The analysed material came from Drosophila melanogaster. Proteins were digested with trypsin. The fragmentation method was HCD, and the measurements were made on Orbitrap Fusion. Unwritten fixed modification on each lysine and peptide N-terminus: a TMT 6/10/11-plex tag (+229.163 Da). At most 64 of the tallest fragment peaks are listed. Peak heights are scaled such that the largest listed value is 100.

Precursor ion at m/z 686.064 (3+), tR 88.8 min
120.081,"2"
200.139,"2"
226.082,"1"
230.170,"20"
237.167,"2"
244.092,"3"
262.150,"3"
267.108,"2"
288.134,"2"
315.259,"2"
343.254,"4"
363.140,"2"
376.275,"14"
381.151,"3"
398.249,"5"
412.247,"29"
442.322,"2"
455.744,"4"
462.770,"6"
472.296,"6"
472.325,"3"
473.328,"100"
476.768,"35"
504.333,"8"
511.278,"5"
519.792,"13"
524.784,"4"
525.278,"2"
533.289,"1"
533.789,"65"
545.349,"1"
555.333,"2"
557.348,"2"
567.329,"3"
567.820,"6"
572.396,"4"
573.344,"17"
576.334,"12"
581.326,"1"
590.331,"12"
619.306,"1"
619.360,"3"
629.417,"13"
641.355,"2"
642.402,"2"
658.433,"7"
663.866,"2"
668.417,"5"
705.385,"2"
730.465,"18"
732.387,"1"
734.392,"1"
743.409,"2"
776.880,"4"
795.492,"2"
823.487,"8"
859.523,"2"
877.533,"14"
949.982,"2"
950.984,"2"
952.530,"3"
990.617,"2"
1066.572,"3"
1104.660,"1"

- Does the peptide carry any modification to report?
  No modification to report.

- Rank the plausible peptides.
  IETLHENIFTGVPK, 99%

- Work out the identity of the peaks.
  {"immonium F": 120.081, "int EN-H2O": 226.082, "cleaved tag": 230.170, "y2++": 237.167, "int EN": 244.092, "int HE": 267.108, "a1+": 315.259, "b1+": 343.254, "int HEN-H2O": 363.140, "y1+": 376.275, "int HEN": 381.151, "b5++": 412.247, "b2+": 472.296, "y2+": 473.328, "b6++": 476.768, "b7-H2O++": 524.784, "b7-NH3++": 525.278, "b7++": 533.789, "a3+": 545.349, "b3-H2O+": 555.333, "y3+": 572.396, "b3+": 573.344, "b8-H2O++": 581.326, "b8++": 590.331, "y4+": 629.417, "b9++": 663.866, "b4-H2O+": 668.417, "b10-H2O++": 705.385, "y5+": 730.465, "b11-NH3++": 734.392, "a5+": 795.492, "b5+": 823.487, "y6-H2O+": 859.523, "y6+": 877.533, "b6+": 952.530, "y7+": 990.617, "b7+": 1066.572, "y8+": 1104.660}

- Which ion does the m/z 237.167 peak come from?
  The m/z 237.167 peak is y2++, meaning the last 2 residues (PK), charge 2+.

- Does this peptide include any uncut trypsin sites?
  None.

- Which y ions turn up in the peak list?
  y1, y2, y3, y4, y5, y6, y7 and y8.